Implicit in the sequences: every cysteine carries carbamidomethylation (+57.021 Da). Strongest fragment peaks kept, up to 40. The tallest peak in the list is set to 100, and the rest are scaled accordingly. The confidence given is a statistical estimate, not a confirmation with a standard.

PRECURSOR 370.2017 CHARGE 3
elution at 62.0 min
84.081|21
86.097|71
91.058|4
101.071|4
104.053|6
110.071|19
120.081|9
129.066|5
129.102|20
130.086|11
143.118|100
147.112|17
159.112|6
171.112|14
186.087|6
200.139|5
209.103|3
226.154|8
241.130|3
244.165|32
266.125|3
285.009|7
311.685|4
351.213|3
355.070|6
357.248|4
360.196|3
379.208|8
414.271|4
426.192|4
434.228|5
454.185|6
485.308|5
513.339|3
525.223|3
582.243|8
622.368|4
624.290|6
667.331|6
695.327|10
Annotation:
a2: 143.118
immonium L/I: 86.097
y2: 244.165
immonium K-NH3: 84.081
y1-H2O: 129.102
immonium H: 110.071
y1: 147.112
b2: 171.112
y1-NH3: 130.086
b8: 695.327
y2-H2O: 226.154
internal-HAGL: 379.208
immonium M: 104.053
internal-AGG: 186.087
b7: 624.290
a8: 667.331
y5: 485.308
internal-AG: 129.066
y9++: 434.228
y6: 622.368
y3: 357.248
internal-AG-CO: 101.071
y6++: 311.685
y4: 414.271
internal-HA: 209.103
internal-HAG: 266.125
Shortlist:
  GIAGGMHAGLPK	near certain, 99%
PTMs: none | Formula: C48H81N15O13S | Error: -2.4 ppm | Bonds covered: 8 of 11 | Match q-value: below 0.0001 | Protein: Large ribosomal subunit protein uL15/eL18 domain-containing protein (LOC100306183, C6SYC0) | Residues: 130-141

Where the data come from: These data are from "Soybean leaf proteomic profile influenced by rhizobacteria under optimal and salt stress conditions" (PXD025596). Taxon: Glycine max. The sample: material: leaf; setting: growth chamber, vermiculite; time: 28 days after planting. Protease for the digest: trypsin. Acquisition instrument: Q Exactive HF.